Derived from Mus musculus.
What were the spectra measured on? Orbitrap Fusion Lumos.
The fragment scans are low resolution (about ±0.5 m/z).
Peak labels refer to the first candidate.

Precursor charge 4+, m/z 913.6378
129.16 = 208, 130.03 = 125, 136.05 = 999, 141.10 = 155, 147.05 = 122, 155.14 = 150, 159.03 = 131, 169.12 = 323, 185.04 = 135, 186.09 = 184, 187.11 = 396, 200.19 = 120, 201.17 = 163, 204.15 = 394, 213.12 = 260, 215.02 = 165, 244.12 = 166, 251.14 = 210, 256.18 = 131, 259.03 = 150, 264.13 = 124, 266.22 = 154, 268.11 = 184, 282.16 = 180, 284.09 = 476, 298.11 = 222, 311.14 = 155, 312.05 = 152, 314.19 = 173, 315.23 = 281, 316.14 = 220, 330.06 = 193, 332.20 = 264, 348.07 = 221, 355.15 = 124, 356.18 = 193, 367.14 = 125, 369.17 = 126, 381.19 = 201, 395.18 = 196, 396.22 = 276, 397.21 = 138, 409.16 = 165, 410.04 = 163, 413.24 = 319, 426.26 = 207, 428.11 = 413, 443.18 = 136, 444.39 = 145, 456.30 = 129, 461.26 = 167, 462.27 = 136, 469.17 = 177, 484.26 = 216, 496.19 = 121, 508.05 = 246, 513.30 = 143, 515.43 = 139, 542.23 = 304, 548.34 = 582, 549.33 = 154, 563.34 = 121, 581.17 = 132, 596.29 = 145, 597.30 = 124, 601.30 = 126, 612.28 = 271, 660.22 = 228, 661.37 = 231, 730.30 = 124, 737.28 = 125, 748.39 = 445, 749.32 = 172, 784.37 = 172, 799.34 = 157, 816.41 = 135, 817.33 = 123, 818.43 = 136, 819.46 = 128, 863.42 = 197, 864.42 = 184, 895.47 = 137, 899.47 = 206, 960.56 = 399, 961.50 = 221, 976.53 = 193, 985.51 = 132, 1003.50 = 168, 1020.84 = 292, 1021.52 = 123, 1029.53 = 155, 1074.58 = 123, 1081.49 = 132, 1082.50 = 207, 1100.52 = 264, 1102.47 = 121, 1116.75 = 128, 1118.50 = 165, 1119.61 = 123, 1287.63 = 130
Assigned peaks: none
Leading candidate: no confident match